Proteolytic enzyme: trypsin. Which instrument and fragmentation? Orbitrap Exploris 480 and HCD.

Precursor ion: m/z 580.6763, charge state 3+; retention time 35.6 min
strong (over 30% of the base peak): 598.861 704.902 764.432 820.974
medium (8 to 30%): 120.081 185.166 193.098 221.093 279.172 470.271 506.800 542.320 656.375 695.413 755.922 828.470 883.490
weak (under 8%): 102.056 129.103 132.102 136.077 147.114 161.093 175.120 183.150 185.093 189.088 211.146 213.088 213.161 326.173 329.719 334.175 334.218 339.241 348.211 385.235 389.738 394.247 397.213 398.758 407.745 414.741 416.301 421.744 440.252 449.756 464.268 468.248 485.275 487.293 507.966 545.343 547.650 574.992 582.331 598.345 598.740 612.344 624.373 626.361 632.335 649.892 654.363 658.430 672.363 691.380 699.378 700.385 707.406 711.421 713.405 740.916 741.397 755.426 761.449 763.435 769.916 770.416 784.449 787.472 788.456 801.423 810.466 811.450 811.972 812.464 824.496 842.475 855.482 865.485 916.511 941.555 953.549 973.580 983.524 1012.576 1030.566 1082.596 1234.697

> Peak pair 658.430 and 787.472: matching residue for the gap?
The step is 129.042; glutamate (E) has residue mass 129.043 and matches it.

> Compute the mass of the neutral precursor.
That works out to 1739.007 Da: (m/z − 1.00728) × 3.

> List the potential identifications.
VLNDRLLEELERLK (0.99)

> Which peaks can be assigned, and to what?
102.056 imm. E
129.103 y1-H2O
147.114 y1
185.166 a2
213.161 b2
329.719 y5²⁺
385.235 y6-H2O²⁺
416.301 y3
449.756 y7-H2O²⁺
545.343 y4
547.650 y13³⁺
574.992 p-NH3³⁺
598.345 b10²⁺
649.892 y10²⁺
658.430 y5
707.406 y11²⁺
711.421 b6
740.916 b12²⁺
755.426 y12-H2O²⁺
755.922 y12-NH3²⁺
764.432 y12²⁺
787.472 y6
788.456 b13-H2O²⁺
811.972 y13-H2O²⁺
812.464 y13-NH3²⁺
820.974 y13²⁺
824.496 b7
916.511 y7
953.549 b8
1012.576 y8-NH3
1082.596 b9